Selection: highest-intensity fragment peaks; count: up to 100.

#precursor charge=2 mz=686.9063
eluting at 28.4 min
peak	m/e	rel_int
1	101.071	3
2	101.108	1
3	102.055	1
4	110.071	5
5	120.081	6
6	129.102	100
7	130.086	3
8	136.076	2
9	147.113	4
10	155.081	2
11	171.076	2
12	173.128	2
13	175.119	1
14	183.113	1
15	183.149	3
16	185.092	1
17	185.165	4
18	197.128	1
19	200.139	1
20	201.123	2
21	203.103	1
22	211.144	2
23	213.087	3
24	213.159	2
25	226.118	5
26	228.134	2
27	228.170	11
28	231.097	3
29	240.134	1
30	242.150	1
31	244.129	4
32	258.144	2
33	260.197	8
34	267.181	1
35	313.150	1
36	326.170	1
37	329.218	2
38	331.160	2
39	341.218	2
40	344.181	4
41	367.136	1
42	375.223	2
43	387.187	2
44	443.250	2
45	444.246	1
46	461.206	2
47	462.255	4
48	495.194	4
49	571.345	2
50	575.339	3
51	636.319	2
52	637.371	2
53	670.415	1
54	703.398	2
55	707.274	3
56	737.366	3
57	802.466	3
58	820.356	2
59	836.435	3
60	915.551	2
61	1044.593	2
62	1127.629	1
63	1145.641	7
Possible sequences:
1. VKTELVQLSDKL (99%)
Modified residues: none | Elemental formula: C61H109N15O20 | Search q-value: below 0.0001 | Measured neutral mass: 1371.798 Da
Peak assignments: 101.071: imm(Q) | 101.108: imm(K) | 102.055: imm(E) | 211.144: b2-NH3 | 228.170: b2 | 260.197: y2 | 313.150: internal SDK-H2O | 326.170: internal TEL-H2O | 329.218: b3 | 331.160: internal SDK | 341.218: internal LVQ | 344.181: internal TEL | 375.223: y3 | 443.250: internal TELV | 444.246: y4-H2O | 462.255: y4 | 571.345: b5 | 575.339: y5 | 637.371: y11^2 | 670.415: b6 | 703.398: y6 | 802.466: y7 | 915.551: y8 | 1044.593: y9 | 1127.629: y10-H2O | 1145.641: y10

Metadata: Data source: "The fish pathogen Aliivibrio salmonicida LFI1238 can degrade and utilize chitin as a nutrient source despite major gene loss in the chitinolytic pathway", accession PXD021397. The biological material was derived from Aliivibrio salmonicida LFI1238. The sample: strain: LFI1238; medium: minimal medium with 1% beta-chitin as sole carbon source; time: mid-exponential phase. Cleaved with trypsin. These are HCD spectra acquired on Q Exactive.